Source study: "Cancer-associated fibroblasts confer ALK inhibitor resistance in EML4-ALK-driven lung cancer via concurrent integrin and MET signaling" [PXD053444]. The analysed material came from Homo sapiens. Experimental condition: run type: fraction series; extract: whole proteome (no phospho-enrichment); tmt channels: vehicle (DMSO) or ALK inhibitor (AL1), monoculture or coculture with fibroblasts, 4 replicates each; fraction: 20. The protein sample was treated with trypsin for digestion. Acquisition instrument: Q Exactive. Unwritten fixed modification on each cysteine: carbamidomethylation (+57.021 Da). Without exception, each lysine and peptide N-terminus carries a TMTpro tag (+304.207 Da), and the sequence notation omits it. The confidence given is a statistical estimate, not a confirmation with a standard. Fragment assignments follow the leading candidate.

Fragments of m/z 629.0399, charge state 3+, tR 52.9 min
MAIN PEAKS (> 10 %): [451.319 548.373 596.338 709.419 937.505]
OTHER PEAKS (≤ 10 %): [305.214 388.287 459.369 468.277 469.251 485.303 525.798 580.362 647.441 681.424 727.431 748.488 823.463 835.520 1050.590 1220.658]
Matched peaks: 451.32: y1+ +K | 548.37: y2+ +P | 647.44: y3+ +V | 748.49: y4+ +T | 835.52: y5+ +S | 468.28: b1+ +Y | 596.34: b2+ +Q | 709.42: b3+ +I | 823.46: b4+ +N | 937.51: b5+ +N | 1050.59: b6+ +I | 1220.66: b8-H2O+ | 681.42: a3+ | 305.21: intact tag
Proposed peptides:
#1 YQINNISTVPK, 99%
Formula: C73[13C]14H143N17[15N]4O24
Theoretical neutral mass: 1884.0966 Da
Error: +0.7 ppm
Matched intensity: 91%
Bond coverage: 10 of 10
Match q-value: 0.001